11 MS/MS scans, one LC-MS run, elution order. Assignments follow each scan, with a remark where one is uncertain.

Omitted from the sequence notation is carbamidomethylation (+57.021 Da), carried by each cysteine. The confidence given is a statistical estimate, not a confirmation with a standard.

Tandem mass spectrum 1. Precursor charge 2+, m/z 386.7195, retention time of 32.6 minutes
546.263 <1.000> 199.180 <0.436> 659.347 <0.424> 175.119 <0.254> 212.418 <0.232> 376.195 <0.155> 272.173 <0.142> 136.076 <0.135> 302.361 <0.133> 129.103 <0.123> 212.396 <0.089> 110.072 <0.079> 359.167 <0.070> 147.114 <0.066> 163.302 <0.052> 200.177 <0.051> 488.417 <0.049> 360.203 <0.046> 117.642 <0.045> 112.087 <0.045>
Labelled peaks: 175.119: y1, 360.203: y3, 546.263: y5, 659.347: y6, 199.180: a2, 112.087: imm(R-NH3)
Potential peptides:
* ILGENAR: medium, 80%
* other: very low, 20%
Precursor neutral mass: 771.424 Da

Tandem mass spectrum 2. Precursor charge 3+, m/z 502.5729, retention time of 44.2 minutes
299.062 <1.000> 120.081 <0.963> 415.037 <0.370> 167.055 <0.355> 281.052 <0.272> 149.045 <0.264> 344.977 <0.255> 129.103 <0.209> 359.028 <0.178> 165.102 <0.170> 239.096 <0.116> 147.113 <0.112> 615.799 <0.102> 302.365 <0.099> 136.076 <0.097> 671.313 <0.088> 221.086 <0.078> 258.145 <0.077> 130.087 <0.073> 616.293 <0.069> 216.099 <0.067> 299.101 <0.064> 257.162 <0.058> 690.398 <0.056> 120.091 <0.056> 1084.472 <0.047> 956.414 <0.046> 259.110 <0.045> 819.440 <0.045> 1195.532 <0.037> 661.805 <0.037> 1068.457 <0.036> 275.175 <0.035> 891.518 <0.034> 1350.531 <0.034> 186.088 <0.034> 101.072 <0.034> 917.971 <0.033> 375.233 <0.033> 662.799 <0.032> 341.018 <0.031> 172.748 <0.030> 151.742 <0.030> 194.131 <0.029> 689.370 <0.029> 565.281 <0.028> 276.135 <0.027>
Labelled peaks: 147.113: y1, 275.175: y2, 689.370: y5, 565.281: y8(2+), 615.799: y9(2+), 276.135: b2, 129.103: y1-H2O, 130.087: y1-NH3, 257.162: y2-H2O, 258.145: y2-NH3, 671.313: y10-NH3(2+), 259.110: b2-NH3, 956.414: b7-NH3, 1084.472: b8-H2O, 101.072: imm(Q), 120.081: imm(F), 136.076: imm(Y)
Potential peptides:
* FQTNYYREEQK: fairly high, 85%
* other: very low, 15%
Modified residues: none
Calculated monoisotopic mass: 1504.6947 Da
Precursor mass error: +1.5 ppm
Bond coverage: 5 of 10
Precursor neutral mass: 1504.697 Da

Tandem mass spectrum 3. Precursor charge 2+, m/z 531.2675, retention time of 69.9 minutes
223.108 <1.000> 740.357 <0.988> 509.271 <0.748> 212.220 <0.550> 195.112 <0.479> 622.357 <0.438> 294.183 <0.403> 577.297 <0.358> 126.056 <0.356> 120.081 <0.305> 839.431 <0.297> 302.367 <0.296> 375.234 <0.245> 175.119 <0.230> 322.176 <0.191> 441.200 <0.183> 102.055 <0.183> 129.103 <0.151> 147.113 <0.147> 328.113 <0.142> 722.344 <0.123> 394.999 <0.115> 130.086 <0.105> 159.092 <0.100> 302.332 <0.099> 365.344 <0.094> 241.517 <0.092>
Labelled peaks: none
Potential peptides: none found
Precursor neutral mass: 1060.520 Da

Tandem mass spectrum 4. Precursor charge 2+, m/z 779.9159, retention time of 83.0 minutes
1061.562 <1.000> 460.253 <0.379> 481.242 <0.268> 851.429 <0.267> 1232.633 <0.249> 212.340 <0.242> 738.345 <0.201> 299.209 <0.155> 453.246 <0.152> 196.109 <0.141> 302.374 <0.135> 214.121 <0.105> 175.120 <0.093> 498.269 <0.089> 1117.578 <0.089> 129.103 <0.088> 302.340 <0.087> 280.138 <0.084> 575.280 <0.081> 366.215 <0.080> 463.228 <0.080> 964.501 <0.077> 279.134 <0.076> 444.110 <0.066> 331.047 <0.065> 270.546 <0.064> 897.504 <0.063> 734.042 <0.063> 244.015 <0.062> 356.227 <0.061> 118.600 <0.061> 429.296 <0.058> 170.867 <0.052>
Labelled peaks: none
Potential peptides: no reliable match
Precursor neutral mass: 1557.817 Da

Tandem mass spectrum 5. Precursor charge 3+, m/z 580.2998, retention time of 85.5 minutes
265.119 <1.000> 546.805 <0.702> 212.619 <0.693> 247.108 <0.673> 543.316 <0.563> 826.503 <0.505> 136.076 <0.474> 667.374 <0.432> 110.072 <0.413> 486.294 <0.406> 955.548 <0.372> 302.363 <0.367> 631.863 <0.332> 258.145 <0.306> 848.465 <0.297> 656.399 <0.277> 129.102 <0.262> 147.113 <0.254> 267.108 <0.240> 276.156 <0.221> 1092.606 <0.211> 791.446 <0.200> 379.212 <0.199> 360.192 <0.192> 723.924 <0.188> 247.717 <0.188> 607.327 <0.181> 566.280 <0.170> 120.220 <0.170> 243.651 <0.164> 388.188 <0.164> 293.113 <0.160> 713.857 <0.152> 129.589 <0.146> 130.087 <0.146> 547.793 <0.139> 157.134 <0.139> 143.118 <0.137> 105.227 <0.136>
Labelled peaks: none
Potential peptides: unknown
Precursor neutral mass: 1737.878 Da
Several fragments fit a peptide of similar m/z: EYIAGIHEGLLGPIEK, 3+, precursor 580.32. Ions: 147.113: y1, 276.156: y2, 293.113: b2, 486.294: y4, 543.316: y5, 656.399: y6, 826.503: y8, 955.548: y9, 1092.606: y10

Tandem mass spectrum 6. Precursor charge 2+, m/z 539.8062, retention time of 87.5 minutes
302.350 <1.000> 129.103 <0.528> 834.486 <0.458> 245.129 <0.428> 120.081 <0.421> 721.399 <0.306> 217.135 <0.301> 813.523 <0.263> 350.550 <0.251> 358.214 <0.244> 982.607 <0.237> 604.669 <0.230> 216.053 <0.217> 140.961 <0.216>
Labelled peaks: none
Potential peptides: no reliable match
Precursor neutral mass: 1077.598 Da

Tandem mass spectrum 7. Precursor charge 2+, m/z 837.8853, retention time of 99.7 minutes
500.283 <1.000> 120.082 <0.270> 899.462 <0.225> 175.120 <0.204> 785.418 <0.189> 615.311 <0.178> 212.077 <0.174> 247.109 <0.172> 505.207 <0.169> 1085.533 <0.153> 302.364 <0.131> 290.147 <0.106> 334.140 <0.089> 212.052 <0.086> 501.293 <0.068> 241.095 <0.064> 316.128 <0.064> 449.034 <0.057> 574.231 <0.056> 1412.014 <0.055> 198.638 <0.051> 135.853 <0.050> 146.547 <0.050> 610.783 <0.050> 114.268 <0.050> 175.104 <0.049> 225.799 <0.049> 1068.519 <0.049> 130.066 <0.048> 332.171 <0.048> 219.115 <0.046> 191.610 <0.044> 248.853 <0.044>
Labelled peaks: none
Potential peptides: no reliable match
Precursor neutral mass: 1673.756 Da

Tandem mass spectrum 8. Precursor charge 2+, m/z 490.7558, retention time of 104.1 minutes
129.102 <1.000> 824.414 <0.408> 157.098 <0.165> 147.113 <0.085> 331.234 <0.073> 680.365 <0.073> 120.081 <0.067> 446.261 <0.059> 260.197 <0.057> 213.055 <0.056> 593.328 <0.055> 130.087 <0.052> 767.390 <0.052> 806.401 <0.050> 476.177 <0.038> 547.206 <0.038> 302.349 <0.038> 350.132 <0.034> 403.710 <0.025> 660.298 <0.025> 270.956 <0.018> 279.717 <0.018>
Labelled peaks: none
Potential peptides: not identified
Precursor neutral mass: 979.497 Da

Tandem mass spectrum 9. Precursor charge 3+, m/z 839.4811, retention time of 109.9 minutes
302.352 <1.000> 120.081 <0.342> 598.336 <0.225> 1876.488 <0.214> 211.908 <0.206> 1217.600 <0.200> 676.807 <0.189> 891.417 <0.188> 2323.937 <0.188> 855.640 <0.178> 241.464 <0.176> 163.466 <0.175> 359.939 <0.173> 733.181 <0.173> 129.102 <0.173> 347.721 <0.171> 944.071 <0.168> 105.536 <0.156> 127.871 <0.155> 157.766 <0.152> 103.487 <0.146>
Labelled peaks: none
Potential peptides: unidentified
Precursor neutral mass: 2515.421 Da

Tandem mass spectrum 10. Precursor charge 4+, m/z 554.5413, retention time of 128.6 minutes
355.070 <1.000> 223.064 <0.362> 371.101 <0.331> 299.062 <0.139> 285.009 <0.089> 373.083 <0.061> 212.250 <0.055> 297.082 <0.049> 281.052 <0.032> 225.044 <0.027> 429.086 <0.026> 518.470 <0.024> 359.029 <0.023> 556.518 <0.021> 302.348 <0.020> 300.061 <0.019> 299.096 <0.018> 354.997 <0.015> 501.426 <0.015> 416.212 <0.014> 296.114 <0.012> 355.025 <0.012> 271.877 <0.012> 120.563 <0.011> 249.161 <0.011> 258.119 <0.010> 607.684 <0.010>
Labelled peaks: none
Potential peptides: no peptide assigned
Precursor neutral mass: 2214.136 Da

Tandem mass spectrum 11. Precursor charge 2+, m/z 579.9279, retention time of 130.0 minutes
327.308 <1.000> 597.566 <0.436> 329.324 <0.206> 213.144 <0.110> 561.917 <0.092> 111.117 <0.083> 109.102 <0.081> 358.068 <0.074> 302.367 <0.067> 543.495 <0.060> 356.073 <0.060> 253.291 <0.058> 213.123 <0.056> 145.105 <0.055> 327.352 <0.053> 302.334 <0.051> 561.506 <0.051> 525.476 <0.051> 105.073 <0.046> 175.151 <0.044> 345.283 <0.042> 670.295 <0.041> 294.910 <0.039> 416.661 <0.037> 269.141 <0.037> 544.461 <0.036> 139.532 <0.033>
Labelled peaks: none
Potential peptides: not identified
Precursor neutral mass: 1157.841 Da

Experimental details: Sample organism: Saccharomyces cerevisiae. Sample details: material: isolated mitochondria; extract: digitonin-solubilised protein complexes, blue native gel slice; fraction: gel slice 113. Digested with trypsin. The peptides were measured on Orbitrap Exploris 480.